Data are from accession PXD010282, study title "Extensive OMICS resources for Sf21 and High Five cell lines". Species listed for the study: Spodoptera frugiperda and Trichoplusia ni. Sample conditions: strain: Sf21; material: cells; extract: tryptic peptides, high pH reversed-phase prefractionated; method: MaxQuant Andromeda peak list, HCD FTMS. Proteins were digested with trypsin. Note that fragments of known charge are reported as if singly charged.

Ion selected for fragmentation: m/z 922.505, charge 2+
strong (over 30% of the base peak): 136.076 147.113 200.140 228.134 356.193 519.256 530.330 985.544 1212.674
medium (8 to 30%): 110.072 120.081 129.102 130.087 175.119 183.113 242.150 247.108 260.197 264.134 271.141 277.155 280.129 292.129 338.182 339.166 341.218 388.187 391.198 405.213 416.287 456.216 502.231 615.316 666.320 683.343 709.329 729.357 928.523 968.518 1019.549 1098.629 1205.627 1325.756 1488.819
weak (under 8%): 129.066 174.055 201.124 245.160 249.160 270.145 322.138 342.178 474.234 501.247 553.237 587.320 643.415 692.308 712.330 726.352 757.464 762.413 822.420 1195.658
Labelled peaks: 147.113 -> y1 +K, 260.197 -> y2 +I, 416.287 -> y4 +GV, 530.330 -> y5 +N, 643.415 -> y6 +I, 757.464 -> y7 +N, 928.523 -> y9 +GN, 985.544 -> y10 +G, 1098.629 -> y11 +I, 1212.674 -> y12 +N, 1325.756 -> y13 +L, 1488.819 -> y14 +Y, 228.134 -> b2 +NL, 356.193 -> b3 +Q, 519.256 -> b4 +Y, 129.102 -> y1-H2O, 130.087 -> y1-NH3, 968.518 -> y10-NH3, 338.182 -> b3-H2O, 339.166 -> b3-NH3, 501.247 -> b4-H2O, 502.231 -> b4-NH3, 615.316 -> b5-NH3, 729.357 -> b6-NH3, 200.140 -> a2, 242.150 -> internal LQ, 249.160 -> internal YL-CO, 264.134 -> internal QY-CO, 271.141 -> internal NGV, 277.155 -> internal YL, 292.129 -> internal QY, 341.218 -> internal LNI, 342.178 -> internal NNI, 391.198 -> internal YLN, 405.213 -> internal LQY, 136.076 -> immonium Y
Best match: NLQYLNIGGNNINGVIK (prob. 0.99)
Mods: none; Chemical formula: C81H134N24O25; Intensity explained: 76%; Bonds covered: 13 of 16; Measured neutral mass: 1842.995 Da; Termini: one end was not made by the enzyme